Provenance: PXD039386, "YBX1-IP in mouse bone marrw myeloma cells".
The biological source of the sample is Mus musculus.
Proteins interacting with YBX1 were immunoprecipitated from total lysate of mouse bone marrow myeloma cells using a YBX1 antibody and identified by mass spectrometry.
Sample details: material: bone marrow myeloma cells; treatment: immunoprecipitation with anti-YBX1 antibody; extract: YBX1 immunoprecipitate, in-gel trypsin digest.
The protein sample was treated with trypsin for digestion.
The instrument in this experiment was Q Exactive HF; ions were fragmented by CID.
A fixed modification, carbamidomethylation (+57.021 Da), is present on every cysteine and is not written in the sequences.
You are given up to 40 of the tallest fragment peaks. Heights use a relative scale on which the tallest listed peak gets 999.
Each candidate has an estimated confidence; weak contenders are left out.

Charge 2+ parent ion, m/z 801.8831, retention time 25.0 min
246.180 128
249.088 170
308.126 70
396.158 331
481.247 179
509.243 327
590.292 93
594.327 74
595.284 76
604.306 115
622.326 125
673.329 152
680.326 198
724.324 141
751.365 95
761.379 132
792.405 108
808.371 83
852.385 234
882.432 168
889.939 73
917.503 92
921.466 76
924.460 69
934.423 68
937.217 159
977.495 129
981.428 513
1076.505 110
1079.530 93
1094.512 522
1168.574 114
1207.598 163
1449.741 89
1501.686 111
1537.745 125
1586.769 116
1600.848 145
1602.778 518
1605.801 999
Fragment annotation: y4+ (595.284), y5+ (724.324), y6+ (852.385), y7+ (981.428), y8+ (1094.512), y9+ (1207.598), y9++ (604.306), y11+ (1501.686), b2+ (249.088), b3+ (396.158), b4+ (509.243), b5+ (622.326), b6+ (751.365), y8-H2O+ (1076.505), a4+ (481.247)
Assignment: TM[Oxidation]FILEQEEYQR, high
Precursor mass error: +7.5 ppm
Share of listed intensity explained: 44%
Bonds covered: 8 of 11
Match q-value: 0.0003
Observed mass: 1601.752 Da
Cleavage: one end was not made by the enzyme